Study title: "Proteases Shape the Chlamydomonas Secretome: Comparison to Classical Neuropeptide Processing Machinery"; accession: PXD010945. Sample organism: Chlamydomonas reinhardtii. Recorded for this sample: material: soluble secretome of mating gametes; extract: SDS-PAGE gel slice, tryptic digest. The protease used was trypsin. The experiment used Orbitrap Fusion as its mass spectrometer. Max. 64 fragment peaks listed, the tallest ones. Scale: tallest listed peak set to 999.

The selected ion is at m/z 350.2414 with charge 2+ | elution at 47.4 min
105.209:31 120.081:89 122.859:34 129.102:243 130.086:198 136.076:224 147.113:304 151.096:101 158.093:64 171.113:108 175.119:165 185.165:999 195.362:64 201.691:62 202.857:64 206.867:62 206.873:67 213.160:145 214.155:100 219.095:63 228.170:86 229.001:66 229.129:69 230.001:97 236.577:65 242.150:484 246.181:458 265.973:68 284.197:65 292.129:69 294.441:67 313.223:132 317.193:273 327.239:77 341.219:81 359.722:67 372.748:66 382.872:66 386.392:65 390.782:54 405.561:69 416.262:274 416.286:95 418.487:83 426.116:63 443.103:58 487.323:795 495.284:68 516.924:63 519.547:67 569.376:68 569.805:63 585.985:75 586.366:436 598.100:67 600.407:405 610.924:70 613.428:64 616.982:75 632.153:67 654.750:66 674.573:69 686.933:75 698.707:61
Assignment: VIAGIVK
Probability: 99%
Mods: none
Elemental formula: C33H62N8O8
Theoretical neutral mass: 698.4691 Da
Explained intensity: 50%
Taxon: Chlamydomonas reinhardtii
Neutral mass: 698.468 Da
Fragment matches:
  129.102 y1-H2O
  130.086 y1-NH3
  147.113 y1
  185.165 a2
  213.160 b2
  228.170 y2-H2O
  242.150 internal IAG
  246.181 y2
  284.197 b3
  313.223 a4
  341.219 b4
  416.286 y4
  487.323 y5
  600.407 y6